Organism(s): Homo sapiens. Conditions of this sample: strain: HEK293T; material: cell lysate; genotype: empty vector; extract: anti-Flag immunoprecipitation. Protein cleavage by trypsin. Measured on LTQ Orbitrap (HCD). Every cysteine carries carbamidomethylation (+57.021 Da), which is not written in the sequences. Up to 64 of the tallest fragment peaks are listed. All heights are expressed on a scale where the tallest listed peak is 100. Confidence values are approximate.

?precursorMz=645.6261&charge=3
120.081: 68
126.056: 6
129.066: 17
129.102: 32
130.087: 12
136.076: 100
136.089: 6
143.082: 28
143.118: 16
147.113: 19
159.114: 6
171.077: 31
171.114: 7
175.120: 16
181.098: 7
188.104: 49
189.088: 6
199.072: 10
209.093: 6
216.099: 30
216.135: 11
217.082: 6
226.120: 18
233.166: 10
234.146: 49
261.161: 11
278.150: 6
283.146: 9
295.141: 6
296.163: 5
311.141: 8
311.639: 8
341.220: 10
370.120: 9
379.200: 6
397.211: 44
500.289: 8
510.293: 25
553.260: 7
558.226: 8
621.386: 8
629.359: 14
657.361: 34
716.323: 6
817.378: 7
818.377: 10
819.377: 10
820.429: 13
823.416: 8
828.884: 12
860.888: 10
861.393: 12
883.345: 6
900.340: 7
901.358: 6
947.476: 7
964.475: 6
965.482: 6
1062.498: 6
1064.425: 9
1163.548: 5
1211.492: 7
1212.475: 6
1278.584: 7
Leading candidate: NTPPT(-h2o)M(ox)DTDGSYFLYSK, probability 25%; NTPPTM(ox)DT(-h2o)DGSYFLYSK, probability 25%; NTPPTM(ox)D(-h2o)TDGSYFLYSK, probability 20%; NTPPTM(ox)DTD(-h2o)GSYFLYSK, probability 15%
Observed mass: 1933.856 Da
Fragment assignments, assuming the first: 147.113 y1, 234.146 y2, 397.211 y3, 510.293 y4, 657.361 y5, 820.429 y6, 964.475 y8, 216.099 b2, 129.102 y1-H2O, 130.087 y1-NH3, 216.135 y2-H2O, 379.200 y3-H2O, 199.072 b2-NH3, 295.141 b3-H2O, 188.104 a2, 181.098 int(PT(-h2o)), 189.088 int(DT-CO), 217.082 int(DT), 233.166 int(FL-CO), 261.161 int(FL), 278.150 int(PPT(-h2o)), 283.146 int(YF-CO), 296.163 int(TPP), 311.141 int(YF), 120.081 Imm-F, 136.076 Imm-Y, 965.482 y8 iso1